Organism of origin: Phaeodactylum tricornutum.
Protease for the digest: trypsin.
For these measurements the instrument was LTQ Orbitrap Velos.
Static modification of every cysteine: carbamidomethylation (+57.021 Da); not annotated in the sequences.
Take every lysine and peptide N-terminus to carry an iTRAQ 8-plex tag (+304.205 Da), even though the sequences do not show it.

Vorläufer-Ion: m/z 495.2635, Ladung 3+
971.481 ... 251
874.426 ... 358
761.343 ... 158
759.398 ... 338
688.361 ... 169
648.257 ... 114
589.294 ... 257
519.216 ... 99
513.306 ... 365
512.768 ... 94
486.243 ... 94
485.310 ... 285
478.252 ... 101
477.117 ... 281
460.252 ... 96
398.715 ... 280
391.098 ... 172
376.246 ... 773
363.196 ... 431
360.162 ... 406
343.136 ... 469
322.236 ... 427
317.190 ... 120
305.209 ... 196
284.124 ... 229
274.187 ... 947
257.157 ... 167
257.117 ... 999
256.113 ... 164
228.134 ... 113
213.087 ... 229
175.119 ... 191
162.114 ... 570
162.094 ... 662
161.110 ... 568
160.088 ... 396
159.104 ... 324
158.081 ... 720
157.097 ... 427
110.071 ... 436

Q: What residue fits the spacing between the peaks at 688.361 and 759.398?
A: The observed gap, 71.037, agrees with the residue mass of alanine (A), 71.037.

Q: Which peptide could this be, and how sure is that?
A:
  AHPDAVEADVR: 99%

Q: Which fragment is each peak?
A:
175.12,y(1)
274.19,y(2)
460.25,y(4)
589.29,y(5)
688.36,y(6)
759.40,y(7)
874.43,y(8)
971.48,y(9)
486.24,y(9)++
376.25,b(1)
513.31,b(2)
257.16,b(2)++
363.20,b(4)++
398.72,b(5)++
512.77,b(7)++
485.31,a(2)
213.09,int. PD
284.12,int. PDA
110.07,imm. H

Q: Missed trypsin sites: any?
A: None.